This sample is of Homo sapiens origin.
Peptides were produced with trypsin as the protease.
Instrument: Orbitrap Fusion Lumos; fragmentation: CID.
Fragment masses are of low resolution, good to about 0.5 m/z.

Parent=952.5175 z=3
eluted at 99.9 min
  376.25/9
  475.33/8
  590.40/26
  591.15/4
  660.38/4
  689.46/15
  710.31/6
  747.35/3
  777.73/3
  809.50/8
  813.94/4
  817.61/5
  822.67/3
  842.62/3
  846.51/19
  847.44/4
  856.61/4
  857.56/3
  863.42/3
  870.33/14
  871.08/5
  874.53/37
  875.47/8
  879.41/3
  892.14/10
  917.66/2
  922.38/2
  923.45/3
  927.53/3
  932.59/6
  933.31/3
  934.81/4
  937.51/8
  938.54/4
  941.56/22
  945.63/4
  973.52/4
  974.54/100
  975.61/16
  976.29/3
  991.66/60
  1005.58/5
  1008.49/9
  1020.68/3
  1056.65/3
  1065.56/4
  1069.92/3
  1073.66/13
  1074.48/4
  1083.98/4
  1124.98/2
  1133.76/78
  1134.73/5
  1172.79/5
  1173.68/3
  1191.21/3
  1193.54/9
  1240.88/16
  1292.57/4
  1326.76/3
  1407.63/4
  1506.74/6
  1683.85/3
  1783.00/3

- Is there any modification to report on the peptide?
  Affirmative: a TMT 6/10/11-plex tag on the N-terminus and a TMT 6/10/11-plex tag on K23.

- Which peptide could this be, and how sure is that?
  - (+229.16)-TTDLSVQPPSADLEVQAGQVDVK(+229.16) [confident, 99%]

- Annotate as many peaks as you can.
  y1+ 376.25
y2+ 475.33
y3+ 590.40
b4+ 660.38
y4+ 689.46
b5+ 747.35
y5+ 817.61
b14++ 842.62
b6+ 846.51
b6+ M+1 847.44
y6-H2O+ 856.61
y6+ 874.53
y6+ M+1 875.47
b15++ 892.14
y7-H2O+ 927.53
y16-H2O++ 932.59
y16++ 941.56
y7+ 945.63
b7+ 974.54
b7+ M+1 975.61
b17++ 991.66
y17++ 1005.58
y8-NH3+ 1056.65
y8+ 1073.66
y8+ M+1 1074.48
b19++ 1083.98
b20++ 1133.76
y9+ 1172.79
y9+ M+1 1173.68
b21++ 1191.21
b22++ 1240.88
b11+ 1326.76
b14+ 1683.85
b15+ 1783.00

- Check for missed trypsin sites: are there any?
  There are none.

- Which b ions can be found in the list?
  b4, b5, b6, b7, b11, b14, b15, b17, b19, b20, b21 and b22.

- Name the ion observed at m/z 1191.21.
  The peak at m/z 1191.21 belongs to b21++, i.e. the first 21 residues (TTDLSVQPPSADLEVQAGQVD), charge 2+.